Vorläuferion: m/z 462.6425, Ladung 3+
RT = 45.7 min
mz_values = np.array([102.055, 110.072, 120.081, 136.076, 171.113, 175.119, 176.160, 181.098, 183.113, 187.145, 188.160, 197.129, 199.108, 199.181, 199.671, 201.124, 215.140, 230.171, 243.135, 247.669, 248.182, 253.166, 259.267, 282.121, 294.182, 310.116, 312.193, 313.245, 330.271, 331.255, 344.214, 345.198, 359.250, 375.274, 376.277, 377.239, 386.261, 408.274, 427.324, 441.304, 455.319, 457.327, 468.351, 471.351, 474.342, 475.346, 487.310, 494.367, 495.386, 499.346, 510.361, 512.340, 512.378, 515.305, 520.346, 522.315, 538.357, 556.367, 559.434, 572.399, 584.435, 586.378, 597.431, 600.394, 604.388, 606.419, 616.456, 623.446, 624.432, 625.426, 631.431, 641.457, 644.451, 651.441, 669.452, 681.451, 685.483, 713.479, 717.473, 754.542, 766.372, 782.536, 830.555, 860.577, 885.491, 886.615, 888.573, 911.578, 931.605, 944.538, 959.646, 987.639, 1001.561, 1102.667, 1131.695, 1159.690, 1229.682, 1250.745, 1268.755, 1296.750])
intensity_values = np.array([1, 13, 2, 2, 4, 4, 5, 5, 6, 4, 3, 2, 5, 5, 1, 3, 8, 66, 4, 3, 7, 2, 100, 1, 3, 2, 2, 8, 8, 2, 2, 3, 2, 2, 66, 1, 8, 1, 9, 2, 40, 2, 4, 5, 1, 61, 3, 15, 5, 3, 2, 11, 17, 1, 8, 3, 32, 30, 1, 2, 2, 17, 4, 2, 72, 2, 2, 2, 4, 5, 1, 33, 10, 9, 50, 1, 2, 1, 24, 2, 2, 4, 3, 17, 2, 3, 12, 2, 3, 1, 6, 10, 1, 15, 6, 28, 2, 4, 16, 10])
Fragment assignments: 376.277 -> y1 +K[TMT6plex]; 475.346 -> y2 +V; 604.388 -> y3 +E; 717.473 -> y4 +I; 830.555 -> y5 +L; 931.605 -> y6 +T; 455.319 -> b2 +K[TMT6plex]P; 556.367 -> b3 +T; 669.452 -> b4 +L; 782.536 -> b5 +I; 911.578 -> b6 +E; 359.250 -> y1-NH3; 586.378 -> y3-H2O; 294.182 -> y3-NH3(2+); 538.357 -> b3-H2O; 651.441 -> b4-H2O; 330.271 -> a1; 427.324 -> a2; 641.457 -> a4; 754.542 -> a5; 171.113 -> int(PT-CO); 181.098 -> int(PT-H2O); 187.145 -> int(TL-CO); 197.129 -> int(TL-H2O); 199.108 -> int(PT); 215.140 -> int(TL); 243.135 -> int(IE); 312.193 -> int(PTL); 102.055 -> imm. E; 230.171 -> cleaved tag
Sequence: K[TMT6plex]PTLIEVK[TMT6plex]
Match confidence: 0.95
Modifications: a TMT 6/10/11-plex tag on K1 and a TMT 6/10/11-plex tag on K8; Chemical formula: C59[13C]8H118N12[15N]2O16; Calculated mass: 1384.9059 Da; Matched intensity: 56%; Bond coverage: 6 of 7; Protein: Transketolase (tkt, P45694); Position in protein: 238-245; Organism: Bacillus subtilis; Precursor neutral mass: 1384.906 Da

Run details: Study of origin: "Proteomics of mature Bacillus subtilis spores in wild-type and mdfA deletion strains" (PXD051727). The material is from Bacillus subtilis PY79. Conditions of this sample: strain: PY79; material: mature spores; extract: high pH reversed-phase peptide fraction; fraction: 5. Protein digestion was performed with trypsin. Acquisition was done on Orbitrap Fusion.